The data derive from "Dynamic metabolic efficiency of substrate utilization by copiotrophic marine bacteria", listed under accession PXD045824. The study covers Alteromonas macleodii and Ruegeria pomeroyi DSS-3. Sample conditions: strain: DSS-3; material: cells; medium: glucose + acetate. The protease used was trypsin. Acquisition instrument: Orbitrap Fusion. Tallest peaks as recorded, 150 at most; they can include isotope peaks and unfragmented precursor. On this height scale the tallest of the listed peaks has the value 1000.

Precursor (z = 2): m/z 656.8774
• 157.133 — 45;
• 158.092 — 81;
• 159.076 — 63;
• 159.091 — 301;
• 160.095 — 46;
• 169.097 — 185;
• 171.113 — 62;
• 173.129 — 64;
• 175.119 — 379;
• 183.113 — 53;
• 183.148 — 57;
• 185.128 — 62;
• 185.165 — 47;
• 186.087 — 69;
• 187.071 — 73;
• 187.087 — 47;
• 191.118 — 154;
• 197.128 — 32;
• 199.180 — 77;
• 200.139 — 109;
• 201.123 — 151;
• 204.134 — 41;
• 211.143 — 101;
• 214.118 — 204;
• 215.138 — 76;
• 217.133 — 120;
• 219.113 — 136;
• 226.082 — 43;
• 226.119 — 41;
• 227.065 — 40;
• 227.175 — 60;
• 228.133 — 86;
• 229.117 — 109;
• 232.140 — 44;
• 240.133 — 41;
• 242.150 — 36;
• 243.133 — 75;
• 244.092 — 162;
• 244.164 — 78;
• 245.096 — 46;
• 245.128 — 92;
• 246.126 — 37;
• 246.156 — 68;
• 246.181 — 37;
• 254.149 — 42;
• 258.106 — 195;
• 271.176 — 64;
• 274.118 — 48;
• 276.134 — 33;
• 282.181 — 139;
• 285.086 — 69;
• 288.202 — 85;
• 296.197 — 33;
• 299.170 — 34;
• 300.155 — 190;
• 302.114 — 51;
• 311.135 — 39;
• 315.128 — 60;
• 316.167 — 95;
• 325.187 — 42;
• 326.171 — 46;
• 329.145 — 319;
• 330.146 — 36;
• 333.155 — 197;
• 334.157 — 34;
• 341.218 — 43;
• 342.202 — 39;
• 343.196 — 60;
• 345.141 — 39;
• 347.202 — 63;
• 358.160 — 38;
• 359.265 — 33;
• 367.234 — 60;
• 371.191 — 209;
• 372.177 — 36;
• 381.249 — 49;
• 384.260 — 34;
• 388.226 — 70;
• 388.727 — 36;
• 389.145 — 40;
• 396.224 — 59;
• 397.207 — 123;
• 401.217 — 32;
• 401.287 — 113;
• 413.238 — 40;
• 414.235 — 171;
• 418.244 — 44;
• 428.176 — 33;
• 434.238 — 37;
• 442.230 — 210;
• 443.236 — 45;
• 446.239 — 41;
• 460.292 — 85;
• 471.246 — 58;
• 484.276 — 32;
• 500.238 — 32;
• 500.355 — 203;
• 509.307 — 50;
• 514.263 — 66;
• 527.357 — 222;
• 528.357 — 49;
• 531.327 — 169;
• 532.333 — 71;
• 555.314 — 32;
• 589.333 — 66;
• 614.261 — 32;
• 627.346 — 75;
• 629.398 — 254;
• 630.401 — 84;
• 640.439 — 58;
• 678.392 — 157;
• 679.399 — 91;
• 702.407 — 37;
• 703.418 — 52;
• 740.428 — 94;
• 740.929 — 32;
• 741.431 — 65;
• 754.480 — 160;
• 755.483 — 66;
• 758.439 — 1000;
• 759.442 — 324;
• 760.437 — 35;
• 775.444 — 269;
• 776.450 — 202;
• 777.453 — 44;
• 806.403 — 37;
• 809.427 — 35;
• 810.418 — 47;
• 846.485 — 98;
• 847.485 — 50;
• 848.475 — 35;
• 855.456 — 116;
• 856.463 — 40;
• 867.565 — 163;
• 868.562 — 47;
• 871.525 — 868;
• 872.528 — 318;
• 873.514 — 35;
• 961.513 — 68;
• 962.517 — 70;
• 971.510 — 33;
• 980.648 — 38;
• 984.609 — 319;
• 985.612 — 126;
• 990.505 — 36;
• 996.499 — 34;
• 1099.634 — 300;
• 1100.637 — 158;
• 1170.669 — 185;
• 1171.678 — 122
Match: AAADLIEEVILR, almost certain
Mods: none; Calculated monoisotopic mass: 1311.7398 Da; Precursor error: +0.3 ppm; Bond coverage: 10 of 11; From protein: Taurine--pyruvate aminotransferase (tpa, Q5LVM7); Location: 208-219; Protein's organism: Ruegeria pomeroyi; Precursor neutral mass: 1311.740 Da; Order not shown by the fragments: none
Ion assignments:
ion	m/z
y1-NH3	158.092
y1	175.119
b3	214.118
internal-AAD	258.106
y2-NH3	271.176
y2	288.202
internal-ADL	300.155
b4-H2O	311.135
b4	329.145
b4 isotope	330.146
internal-DLI	342.202
internal-EEV	358.160
internal-AADL	371.191
internal-IEE	372.177
y3-NH3	384.260
y3	401.287
internal-ADLI	413.238
a5	414.235
b5	442.230
b5 isotope	443.236
internal-DLIE	471.246
y4	500.355
b6	555.314
y5	629.398
y5 isotope	630.401
y6-H2O	740.428
y6-H2O isotope	741.431
y6	758.439
y6 isotope	759.442
y7	871.525
y7 isotope	872.528
y8	984.609
y8 isotope	985.612
y9	1099.634
y9 isotope	1100.637
y10	1170.669
y10 isotope	1171.678
Probable co-eluting peptide: VTGTDAWSWDAPFALTAR (3+), giving b2 201.123, y2 246.156, y3 347.202, y5 531.327, y6 678.392, y7 775.444, y8 846.485, y9 961.513